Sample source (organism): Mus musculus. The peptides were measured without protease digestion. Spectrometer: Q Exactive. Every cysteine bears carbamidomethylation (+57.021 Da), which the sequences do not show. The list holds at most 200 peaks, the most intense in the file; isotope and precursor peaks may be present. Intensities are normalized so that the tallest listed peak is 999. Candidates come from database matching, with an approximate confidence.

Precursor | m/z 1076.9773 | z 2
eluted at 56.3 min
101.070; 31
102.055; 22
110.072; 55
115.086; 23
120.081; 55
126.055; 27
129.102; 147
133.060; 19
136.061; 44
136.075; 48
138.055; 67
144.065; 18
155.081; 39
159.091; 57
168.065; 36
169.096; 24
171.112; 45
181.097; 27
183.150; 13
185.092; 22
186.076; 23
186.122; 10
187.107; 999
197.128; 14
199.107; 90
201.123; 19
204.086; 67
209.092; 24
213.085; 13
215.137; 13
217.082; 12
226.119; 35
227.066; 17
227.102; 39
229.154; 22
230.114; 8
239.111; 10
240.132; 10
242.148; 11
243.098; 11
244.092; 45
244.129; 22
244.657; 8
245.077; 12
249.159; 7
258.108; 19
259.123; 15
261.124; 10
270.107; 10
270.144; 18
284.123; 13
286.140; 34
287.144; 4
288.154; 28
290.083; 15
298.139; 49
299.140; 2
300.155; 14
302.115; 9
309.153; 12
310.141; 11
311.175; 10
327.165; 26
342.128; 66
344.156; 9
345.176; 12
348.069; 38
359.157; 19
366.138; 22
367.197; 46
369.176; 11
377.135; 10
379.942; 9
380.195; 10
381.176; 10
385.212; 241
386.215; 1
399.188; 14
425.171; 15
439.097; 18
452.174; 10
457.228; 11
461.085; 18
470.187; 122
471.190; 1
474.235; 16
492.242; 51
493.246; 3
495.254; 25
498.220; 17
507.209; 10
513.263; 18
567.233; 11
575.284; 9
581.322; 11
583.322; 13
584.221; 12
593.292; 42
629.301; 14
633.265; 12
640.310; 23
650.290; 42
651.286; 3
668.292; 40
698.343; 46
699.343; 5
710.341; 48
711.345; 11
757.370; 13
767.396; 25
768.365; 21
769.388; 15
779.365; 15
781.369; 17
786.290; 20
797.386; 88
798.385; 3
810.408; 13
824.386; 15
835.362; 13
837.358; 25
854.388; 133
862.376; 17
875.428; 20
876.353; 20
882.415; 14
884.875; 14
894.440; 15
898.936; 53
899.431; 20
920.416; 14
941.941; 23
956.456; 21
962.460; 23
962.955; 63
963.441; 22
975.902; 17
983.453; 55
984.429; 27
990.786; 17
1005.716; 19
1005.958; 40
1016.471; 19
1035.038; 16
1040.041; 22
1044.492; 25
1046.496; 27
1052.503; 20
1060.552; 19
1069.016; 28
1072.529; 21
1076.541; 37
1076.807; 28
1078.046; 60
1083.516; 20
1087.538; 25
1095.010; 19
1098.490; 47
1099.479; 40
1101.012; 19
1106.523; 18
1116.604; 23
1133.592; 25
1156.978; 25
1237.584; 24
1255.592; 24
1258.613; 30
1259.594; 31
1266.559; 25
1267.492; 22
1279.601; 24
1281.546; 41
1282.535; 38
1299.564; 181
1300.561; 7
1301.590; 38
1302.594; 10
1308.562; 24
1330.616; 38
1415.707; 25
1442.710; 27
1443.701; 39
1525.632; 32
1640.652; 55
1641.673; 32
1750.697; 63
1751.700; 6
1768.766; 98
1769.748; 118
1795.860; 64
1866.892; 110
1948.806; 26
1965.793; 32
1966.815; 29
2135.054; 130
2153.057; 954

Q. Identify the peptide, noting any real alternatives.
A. TDKFTGFWDSNPEDQPTPA
Match probability: 0.99

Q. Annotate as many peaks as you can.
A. y2 = 187.11, y3 = 288.15, y4 = 385.21, y5 = 513.26, y8 = 854.39, b2 = 217.08, b3 = 345.18, b4 = 492.24, b5 = 593.29, b7 = 797.39, b8 = 983.45, b9 = 1098.49, b11 = 1299.56, b11++ = 650.29, b13 = 1525.63, b14 = 1640.65, b15 = 1768.77, b15++ = 884.88, y2-H2O = 169.10, y3-H2O = 270.14, y4-H2O = 367.20, y5-H2O = 495.25, y8-NH3 = 837.36, b3-H2O = 327.17, b4-H2O = 474.24, b5-H2O = 575.28, b7-H2O = 779.37, b11-H2O = 1281.55, b15-NH3++ = 876.35, b17-H2O = 1948.81, a7 = 769.39, int(PED) = 342.13, int(PEDQ) = 470.19, int(PEDQPT) = 668.29, immonium Q = 101.07, immonium E = 102.06, immonium F = 120.08, immonium W = 159.09, y4 iso1 = 386.22, int(PEDQ) iso1 = 471.19, b4 iso1 = 493.25, b7 iso1 = 798.39, b11 iso1 = 1300.56

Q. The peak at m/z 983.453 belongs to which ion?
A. The signal at m/z 983.453 is annotated b8: the first 8 residues (TDKFTGFW), charge 1+.

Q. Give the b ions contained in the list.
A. b2, b3, b4, b5, b7, b8, b9, b11, b13, b14 and b15.

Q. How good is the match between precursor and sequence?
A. Computed m/z 1076.9765, giving +0.7 ppm error.